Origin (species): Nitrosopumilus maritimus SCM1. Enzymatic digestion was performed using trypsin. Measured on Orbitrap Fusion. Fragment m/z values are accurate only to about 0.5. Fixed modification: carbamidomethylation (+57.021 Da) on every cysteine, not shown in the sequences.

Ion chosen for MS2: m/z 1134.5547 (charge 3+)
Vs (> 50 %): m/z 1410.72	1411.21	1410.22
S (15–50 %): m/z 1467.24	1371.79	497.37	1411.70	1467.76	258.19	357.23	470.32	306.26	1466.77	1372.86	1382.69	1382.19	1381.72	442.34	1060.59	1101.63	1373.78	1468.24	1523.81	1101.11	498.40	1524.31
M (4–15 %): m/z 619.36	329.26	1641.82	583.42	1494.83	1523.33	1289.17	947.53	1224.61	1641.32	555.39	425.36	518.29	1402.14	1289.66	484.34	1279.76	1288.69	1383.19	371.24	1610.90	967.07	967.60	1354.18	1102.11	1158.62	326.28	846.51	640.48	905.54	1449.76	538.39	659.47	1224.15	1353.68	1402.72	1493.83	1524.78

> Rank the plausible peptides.
#1 GAEVLLGGEEMDGNGYFYKPTILTNITPDMR (very strong, 99%)

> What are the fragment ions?
1410.22: y25^2, 1371.79: y12, 258.19: b3, 357.23: b4, 470.32: b5, 306.26: y2, 1466.77: y26^2, 1372.86: y12 M+1, 1381.72: y24^2, 442.34: a5, 1060.59: y9, 1101.11: y19^2, 619.36: y5, 329.26: a4, 583.42: b6, 1523.33: y27^2, 947.53: y8, 555.39: a6, 518.29: y4, 1279.76: y22-18^2, 1288.69: y22^2, 1158.62: y20^2, 846.51: y7, 640.48: b7, 905.54: y15^2, 1224.15: y21^2

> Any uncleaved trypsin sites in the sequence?
No site was missed.

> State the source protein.
Aldehyde dehydrogenase (Nmar_1608, A9A626), residues 303 to 333.

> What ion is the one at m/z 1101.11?
Ion: y19^2. m/z: 1101.11. Corresponds to the last 19 residues (GNGYFYKPTILTNITPDMR), charge 2+.